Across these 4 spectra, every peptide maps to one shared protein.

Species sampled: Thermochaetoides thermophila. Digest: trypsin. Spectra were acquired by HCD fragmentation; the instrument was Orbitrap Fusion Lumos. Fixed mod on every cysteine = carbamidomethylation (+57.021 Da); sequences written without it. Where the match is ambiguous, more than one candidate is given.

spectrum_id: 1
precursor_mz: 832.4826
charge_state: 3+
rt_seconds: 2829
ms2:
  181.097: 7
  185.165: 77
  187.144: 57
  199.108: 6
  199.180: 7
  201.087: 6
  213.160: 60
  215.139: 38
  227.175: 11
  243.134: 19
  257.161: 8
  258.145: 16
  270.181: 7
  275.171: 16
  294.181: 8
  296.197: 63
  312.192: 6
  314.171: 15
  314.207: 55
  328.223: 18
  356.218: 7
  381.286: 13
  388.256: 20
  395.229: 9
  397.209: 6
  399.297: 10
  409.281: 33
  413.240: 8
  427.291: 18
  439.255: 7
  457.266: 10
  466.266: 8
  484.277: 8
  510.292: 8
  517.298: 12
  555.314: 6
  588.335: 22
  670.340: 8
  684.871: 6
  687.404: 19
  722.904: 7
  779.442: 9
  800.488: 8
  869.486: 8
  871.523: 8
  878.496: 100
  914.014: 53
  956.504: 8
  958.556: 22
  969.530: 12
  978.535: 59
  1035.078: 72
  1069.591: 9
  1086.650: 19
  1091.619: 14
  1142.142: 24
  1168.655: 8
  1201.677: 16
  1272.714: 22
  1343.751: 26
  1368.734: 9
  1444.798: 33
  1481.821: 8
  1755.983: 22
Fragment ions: 275.17 -> y2 +QK; 388.26 -> y3 +L; 517.30 -> y4 +E; 588.34 -> y5 +A; 687.40 -> y6 +V; 800.49 -> y7 +I; 871.52 -> y8 +A; 958.56 -> y9 +S; 1086.65 -> y10 +K; 1201.68 -> y11 +D; 1272.71 -> y12 +A; 1343.75 -> y13 +A; 1444.80 -> y14 +T; 722.90 -> y14 2+; 779.44 -> y15 2+ +L; 1755.98 -> y17 +PT; 878.50 -> y17 2+; 914.01 -> y18 2+ +A; 978.54 -> y19 2+ +E; 1035.08 -> y20 2+ +L; 1091.62 -> y21 2+ +I; 1142.14 -> y22 2+ +T; 213.16 -> b2 +LV; 314.21 -> b3 +T; 427.29 -> b4 +I; 257.16 -> y2-H2O; 258.15 -> y2-NH3; 869.49 -> y17-H2O 2+; 969.53 -> y19-H2O 2+; 296.20 -> b3-H2O; 409.28 -> b4-H2O; 185.17 -> a2; 399.30 -> a4; 181.10 -> int(PT-H2O); 187.14 -> int(TI-CO); 199.11 -> int(PT); 199.18 -> int(IL-CO); 201.09 -> int(EA); 215.14 -> int(TI); 227.18 -> int(IL); 243.13 -> int(LE); 294.18 -> int(PTL-H2O); 312.19 -> int(PTL); 314.17 -> int(LEA); 328.22 -> int(TIL); 356.22 -> int(ILE); 413.24 -> int(PTLT); 457.27 -> int(TILE); 484.28 -> int(PTLTA); 555.31 -> int(PTLTAA)
Leading candidate: LVTILEAPTLTAADKSAIVAELQK 99%

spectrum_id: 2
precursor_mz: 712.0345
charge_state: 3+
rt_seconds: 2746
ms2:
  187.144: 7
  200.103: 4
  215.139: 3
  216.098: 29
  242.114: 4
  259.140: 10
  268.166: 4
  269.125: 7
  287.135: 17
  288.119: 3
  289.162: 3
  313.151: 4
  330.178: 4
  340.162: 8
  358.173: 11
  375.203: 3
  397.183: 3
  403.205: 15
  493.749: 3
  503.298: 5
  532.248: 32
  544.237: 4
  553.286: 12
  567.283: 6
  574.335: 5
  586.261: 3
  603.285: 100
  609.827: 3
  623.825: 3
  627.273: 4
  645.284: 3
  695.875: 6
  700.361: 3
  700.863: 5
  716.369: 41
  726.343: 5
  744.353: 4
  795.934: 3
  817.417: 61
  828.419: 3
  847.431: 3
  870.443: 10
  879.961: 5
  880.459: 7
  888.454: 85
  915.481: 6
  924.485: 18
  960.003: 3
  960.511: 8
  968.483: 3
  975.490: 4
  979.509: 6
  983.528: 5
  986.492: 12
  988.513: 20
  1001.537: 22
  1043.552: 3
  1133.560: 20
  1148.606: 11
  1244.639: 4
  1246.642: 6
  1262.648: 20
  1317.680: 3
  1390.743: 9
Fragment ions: 289.16 -> y2 +NR; 403.21 -> y3 +N; 532.25 -> y4 +E; 603.29 -> y5 +A; 716.37 -> y6 +L; 817.42 -> y7 +T; 888.45 -> y8 +A; 1001.54 -> y9 +L; 1148.61 -> y10 +F; 1262.65 -> y11 +N; 1390.74 -> y12 +K; 695.88 -> y12 2+; 795.93 -> y14 2+ +TV; 924.49 -> y17 2+ +AGE; 960.00 -> y18 2+ +A; 988.51 -> y19 2+ +G; 216.10 -> b3 +SAG; 287.14 -> b4 +A; 358.17 -> b5 +A; 544.24 -> b7 +GE; 645.28 -> b8 +T; 744.35 -> b9 +V; 986.49 -> b11 +KN; 493.75 -> b11 2+; 1133.56 -> b12 +F; 567.28 -> b12 2+; 1246.64 -> b13 +L; 623.83 -> b13 2+; 1317.68 -> b14 +A; 586.26 -> y5-NH3; 870.44 -> y8-H2O; 983.53 -> y9-H2O; 1244.64 -> y11-H2O; 879.96 -> y16-H2O 2+; 880.46 -> y16-NH3 2+; 915.48 -> y17-H2O 2+; 979.51 -> y19-H2O 2+; 269.13 -> b4-H2O; 340.16 -> b5-H2O; 397.18 -> b6-H2O; 627.27 -> b8-H2O; 726.34 -> b9-H2O; 968.48 -> b11-H2O; 700.86 -> b15-H2O 2+; 259.14 -> a4; 330.18 -> a5; 187.14 -> int(TL-CO); 200.10 -> int(AGA); 215.14 -> int(TL); 288.12 -> int(GET); 375.20 -> int(NFL); 503.30 -> int(KNFL)
Leading candidate: SAGAAGETVKNFLATLAENNR 99%

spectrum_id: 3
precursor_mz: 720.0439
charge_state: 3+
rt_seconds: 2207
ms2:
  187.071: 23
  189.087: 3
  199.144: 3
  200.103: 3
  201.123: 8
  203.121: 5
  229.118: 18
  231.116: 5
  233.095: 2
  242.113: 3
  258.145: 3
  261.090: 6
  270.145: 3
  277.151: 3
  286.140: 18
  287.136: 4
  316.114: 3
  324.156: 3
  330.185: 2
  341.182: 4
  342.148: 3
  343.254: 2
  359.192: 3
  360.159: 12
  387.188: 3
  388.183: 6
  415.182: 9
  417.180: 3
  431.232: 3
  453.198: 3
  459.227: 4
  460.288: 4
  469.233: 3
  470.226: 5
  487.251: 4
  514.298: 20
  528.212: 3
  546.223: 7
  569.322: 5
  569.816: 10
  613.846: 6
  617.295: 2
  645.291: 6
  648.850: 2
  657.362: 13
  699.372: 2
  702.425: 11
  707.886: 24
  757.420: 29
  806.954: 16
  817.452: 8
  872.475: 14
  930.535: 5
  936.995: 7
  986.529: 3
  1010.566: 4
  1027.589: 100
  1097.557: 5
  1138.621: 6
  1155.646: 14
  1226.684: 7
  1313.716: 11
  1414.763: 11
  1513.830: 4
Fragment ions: 460.29 -> y4; 702.43 -> y6 +NK; 817.45 -> y7 +D; 930.54 -> y8 +L; 1027.59 -> y9 +P; 514.30 -> y9 2+; 1155.65 -> y10 +Q; 1226.68 -> y11 +A; 613.85 -> y11 2+; 1313.72 -> y12 +S; 657.36 -> y12 2+; 1414.76 -> y13 +T; 707.89 -> y13 2+; 1513.83 -> y14 +V; 757.42 -> y14 2+; 806.95 -> y15 2+ +V; 872.48 -> y16 2+ +M; 937.00 -> y17 2+ +E; 986.53 -> y18 2+ +V; 187.07 -> b2 +GE; 286.14 -> b3 +V; 415.18 -> b4 +E; 546.22 -> b5 +M; 645.29 -> b6 +V; 1010.57 -> y9-NH3; 1138.62 -> y10-NH3; 569.32 -> y10-H2O 2+; 569.82 -> y10-NH3 2+; 648.85 -> y12-NH3 2+; 699.37 -> y13-NH3 2+; 528.21 -> b5-H2O; 258.15 -> a3; 387.19 -> a4; 617.30 -> a6; 189.09 -> int(TS); 199.14 -> int(VV); 200.10 -> int(AQ); 201.12 -> int(VT); 203.12 -> int(MV-CO); 229.12 -> int(EV); 231.12 -> int(MV); 233.10 -> int(EM-CO); 261.09 -> int(EM); 287.14 -> int(SAQ); 330.19 -> int(MVV); 342.15 -> int(VEM-H2O); 359.19 -> int(VTSA); 360.16 -> int(VEM); 388.18 -> int(TSAQ); 431.23 -> int(MVVT); 459.23 -> int(VEMV)
Leading candidate: GEVEMVVTSAQPLDNKTLAR 99%

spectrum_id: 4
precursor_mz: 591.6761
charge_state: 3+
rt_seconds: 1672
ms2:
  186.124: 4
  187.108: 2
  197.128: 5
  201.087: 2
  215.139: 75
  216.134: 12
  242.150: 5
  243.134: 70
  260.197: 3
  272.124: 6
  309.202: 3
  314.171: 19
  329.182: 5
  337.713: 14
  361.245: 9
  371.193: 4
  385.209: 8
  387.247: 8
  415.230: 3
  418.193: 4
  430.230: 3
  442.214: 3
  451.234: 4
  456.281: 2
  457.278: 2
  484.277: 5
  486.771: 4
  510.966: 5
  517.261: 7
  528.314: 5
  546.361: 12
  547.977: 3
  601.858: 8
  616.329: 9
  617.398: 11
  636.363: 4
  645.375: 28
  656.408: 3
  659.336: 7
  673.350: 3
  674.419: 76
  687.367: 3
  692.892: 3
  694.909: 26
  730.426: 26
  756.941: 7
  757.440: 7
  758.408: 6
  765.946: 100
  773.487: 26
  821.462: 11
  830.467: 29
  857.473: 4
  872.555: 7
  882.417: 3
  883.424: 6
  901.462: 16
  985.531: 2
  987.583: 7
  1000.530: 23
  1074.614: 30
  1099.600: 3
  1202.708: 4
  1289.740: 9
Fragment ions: 260.20 -> y2 +LK; 361.25 -> y3 +T; 546.36 -> y5 +GK; 617.40 -> y6 +A; 309.20 -> y6 2+; 674.42 -> y7 +G; 337.71 -> y7 2+; 773.49 -> y8 +V; 387.25 -> y8 2+; 872.56 -> y9 +V; 987.58 -> y10 +D; 1074.61 -> y11 +S; 1202.71 -> y12 +K; 601.86 -> y12 2+; 1289.74 -> y13 +S; 645.38 -> y13 2+; 694.91 -> y14 2+ +V; 730.43 -> y15 2+ +A; 765.95 -> y16 2+ +A; 510.97 -> y16 3+; 830.47 -> y17 2+ +E; 243.13 -> b2 +LE; 314.17 -> b3 +A; 385.21 -> b4 +A; 484.28 -> b5 +V; 901.46 -> b9; 451.23 -> b9 2+; 1000.53 -> b10 +V; 1099.60 -> b11 +V; 656.41 -> y7-H2O; 636.36 -> y13-H2O 2+; 756.94 -> y16-H2O 2+; 757.44 -> y16-NH3 2+; 821.46 -> y17-H2O 2+; 215.14 -> a2; 456.28 -> a5; 186.12 -> int(GK); 187.11 -> int(VS); 201.09 -> int(EA); 216.13 -> int(SK); 242.15 -> int(AAV); 272.12 -> int(EAA); 329.18 -> int(AAVS); 371.19 -> int(EAAV); 418.19 -> int(SKSD); 430.23 -> int(KSDV)
Leading candidate: LEAAVSKSDVVGAGKTLK 99%

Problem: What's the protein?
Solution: ATP synthase subunit 5, mitochondrial (CTHT_0005850, G0RY90, Chaetomium thermophilum).

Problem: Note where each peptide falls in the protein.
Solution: LVTILEAPTLTAADKSAIVAELQK (83-106), SAGAAGETVKNFLATLAENNR (107-127), GEVEMVVTSAQPLDNKTLAR (147-166), LEAAVSKSDVVGAGKTLK (167-184).

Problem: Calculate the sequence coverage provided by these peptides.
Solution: Coverage = 83/225 residues = 37%.